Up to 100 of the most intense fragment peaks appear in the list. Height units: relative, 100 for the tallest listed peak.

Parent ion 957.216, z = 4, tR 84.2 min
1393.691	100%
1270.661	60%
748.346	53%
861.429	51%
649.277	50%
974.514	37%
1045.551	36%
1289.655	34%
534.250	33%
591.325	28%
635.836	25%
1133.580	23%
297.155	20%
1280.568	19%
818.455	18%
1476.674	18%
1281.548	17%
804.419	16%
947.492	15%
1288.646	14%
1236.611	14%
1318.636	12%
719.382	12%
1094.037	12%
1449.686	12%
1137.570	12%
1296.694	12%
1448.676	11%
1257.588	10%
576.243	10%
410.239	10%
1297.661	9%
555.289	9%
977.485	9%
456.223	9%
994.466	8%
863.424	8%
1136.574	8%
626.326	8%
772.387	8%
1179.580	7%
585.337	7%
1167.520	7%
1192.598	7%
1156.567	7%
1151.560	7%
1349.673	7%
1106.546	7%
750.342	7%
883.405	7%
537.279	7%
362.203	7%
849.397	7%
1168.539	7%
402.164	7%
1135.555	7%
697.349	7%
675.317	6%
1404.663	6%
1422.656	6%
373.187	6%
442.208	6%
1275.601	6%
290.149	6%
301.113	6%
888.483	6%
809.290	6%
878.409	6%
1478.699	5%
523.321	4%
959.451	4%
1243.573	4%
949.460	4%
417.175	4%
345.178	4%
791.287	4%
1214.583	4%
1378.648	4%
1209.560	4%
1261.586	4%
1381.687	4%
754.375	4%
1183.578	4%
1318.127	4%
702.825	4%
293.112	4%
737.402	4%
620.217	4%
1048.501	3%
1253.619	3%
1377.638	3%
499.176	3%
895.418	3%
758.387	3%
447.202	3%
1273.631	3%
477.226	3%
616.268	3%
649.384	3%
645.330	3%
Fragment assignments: 362.203 y3 +QSK, 477.226 y4 +D, 534.250 y5 +G, 649.277 y6 +D, 748.346 y7 +V, 861.429 y8 +L, 974.514 y9 +L, 1045.551 y10 +A, 1270.661 y12 +PQ, 635.836 y12(2+), 1275.601 b12, 1422.656 b13 +F, 345.178 y3-17, 1381.687 y13-17, 456.223 b4-18, 555.289 b5-18, 626.326 b6-18, 1257.588 b12-18, 1404.663 b13-18, 297.155 PQA internal, 301.113 GDQ internal, 373.187 WSV internal, 410.239 PQAL internal, 417.175 GPFD internal, 523.321 PQALL internal
Putative peptide: LSWSVAQGPFDSFVVQYEDTNGQPQALLVDGDQSK (90%)
Elemental formula: C170H253N43O58
Monoisotopic mass: 3824.8170 Da
Backbone bonds with an ion: 11 of 34
Neutral mass: 3824.835 Da

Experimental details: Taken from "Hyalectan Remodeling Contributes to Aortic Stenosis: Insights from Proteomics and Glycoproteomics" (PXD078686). Taxon: Homo sapiens. The digestion used trypsin. Instrument and fragmentation method: Q Exactive HF, HCD.